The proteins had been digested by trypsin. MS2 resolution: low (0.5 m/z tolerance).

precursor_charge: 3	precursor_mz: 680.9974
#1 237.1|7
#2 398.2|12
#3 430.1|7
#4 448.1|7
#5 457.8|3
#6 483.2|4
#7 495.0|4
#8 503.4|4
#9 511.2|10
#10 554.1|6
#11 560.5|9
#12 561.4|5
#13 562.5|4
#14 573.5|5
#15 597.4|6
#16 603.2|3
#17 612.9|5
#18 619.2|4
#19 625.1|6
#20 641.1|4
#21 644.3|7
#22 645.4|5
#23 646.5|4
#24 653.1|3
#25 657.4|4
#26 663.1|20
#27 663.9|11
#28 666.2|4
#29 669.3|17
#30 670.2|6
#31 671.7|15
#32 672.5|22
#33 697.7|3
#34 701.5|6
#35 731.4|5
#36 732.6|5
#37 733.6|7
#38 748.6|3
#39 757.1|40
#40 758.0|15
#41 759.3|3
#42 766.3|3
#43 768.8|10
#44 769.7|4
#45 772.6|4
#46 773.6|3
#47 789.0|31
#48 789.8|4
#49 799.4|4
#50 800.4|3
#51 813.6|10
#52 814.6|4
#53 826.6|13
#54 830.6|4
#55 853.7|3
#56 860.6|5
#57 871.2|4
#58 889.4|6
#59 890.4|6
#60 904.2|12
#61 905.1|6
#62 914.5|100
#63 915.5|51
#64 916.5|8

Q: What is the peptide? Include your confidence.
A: EGNDLYTEMKESGVIVEK (confidence 99%)

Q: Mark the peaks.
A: 757.1: y13++, 398.2: b4-H2O, 768.8: b14-NH3++ or b14-H2O++, 511.2: b5-H2O, 813.6: y14++, 560.5: y10++, 644.3: y6, 731.4: y7, 860.6: y8

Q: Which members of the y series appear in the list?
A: y6, y7, y8, y10, y13 and y14.

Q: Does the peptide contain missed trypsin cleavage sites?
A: 1, located after K10.